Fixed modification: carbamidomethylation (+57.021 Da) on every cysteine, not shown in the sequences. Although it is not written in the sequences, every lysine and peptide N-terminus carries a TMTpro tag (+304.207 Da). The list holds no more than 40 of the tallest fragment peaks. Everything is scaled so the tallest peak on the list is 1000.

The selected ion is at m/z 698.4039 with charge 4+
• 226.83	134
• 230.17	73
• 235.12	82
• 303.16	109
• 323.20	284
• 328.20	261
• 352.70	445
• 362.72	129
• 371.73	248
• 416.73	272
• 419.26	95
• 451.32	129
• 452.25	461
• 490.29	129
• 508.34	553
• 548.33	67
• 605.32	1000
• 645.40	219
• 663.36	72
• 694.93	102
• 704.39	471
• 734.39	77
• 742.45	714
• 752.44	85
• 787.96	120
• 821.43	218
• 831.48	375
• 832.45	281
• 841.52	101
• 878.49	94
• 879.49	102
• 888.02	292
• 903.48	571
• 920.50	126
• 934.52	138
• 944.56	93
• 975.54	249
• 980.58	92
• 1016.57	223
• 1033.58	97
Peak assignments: 451.32 is y1 | 508.34 is y2 | 645.40 is y3 | 323.20 is y3++ | 742.45 is y4 | 371.73 is y4++ | 841.52 is y5 | 694.93 is y7++ | 752.44 is y8++ | 787.96 is y9++ | 831.48 is y10++ | 888.02 is y11++ | 944.56 is y12++ | 419.26 is b1 | 490.29 is b2 | 605.32 is b3 | 704.39 is b4 | 832.45 is b5 | 903.48 is b6 | 1016.57 is b7 | 975.54 is b13++ | 235.12 is int. PH | 548.33 is int. DK | 663.36 is int. DKD | 734.39 is int. ADKD
Candidate: NADVQAIISADKDVPHGK (0.99)
PTMs: only the fixed ones; Theoretical neutral mass: 2789.5857 Da; Error: +0.3 ppm; Intensity explained: 71%; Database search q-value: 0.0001; Measured neutral mass: 2789.586 Da; Order not shown by the fragments: K12-D13

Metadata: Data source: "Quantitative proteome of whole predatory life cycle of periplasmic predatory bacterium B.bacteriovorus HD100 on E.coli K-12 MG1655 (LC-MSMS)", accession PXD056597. organism=Bdellovibrio bacteriovorus HD100. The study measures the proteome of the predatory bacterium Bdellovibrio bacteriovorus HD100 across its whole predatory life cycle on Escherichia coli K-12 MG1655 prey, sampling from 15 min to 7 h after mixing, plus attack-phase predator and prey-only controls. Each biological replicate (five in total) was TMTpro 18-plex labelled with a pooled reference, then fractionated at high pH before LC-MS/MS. Conditions of this sample: strain: HD100 and K-12 MG1655; material: cell pellet; genotype: wild type; medium: Ca/HEPES buffer. Enzyme: trypsin. Data acquired on Orbitrap Fusion Lumos.